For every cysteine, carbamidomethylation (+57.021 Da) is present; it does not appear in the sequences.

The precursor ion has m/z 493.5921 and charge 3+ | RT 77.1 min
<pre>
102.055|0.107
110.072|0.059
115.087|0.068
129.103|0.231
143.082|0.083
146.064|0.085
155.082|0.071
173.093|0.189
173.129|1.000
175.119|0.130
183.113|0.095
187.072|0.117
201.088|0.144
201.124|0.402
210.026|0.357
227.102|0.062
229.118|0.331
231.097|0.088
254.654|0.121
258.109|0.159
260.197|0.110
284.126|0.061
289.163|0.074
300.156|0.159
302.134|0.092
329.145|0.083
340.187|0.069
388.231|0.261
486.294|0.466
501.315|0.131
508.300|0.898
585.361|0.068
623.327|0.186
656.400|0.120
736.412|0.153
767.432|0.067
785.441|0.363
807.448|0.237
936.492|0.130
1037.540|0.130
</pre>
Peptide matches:
1. IDAAATEALDPHVR	0.99
Modified residues: none | Formula: C63H103N19O22 | Share of listed intensity explained: 44% | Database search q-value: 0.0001 | Precursor neutral mass: 1477.754 Da
Fragment annotation:
ion	m/z
imm(E)	102.055
imm(H)	110.072
y1	175.119
a2	201.124
b2	229.118
y4²⁺	254.654
internal DAA	258.109
internal ATE-H2O	284.126
b3	300.156
internal ATE	302.134
internal DAAA	329.145
y4	508.300
y5	623.327
y6	736.412
y7	807.448
y8	936.492
y9	1037.540

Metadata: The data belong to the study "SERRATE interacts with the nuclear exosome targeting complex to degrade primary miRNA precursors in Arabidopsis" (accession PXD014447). The sample derives from Arabidopsis thaliana. The digest was prepared with trypsin. Which instrument? Q Exactive.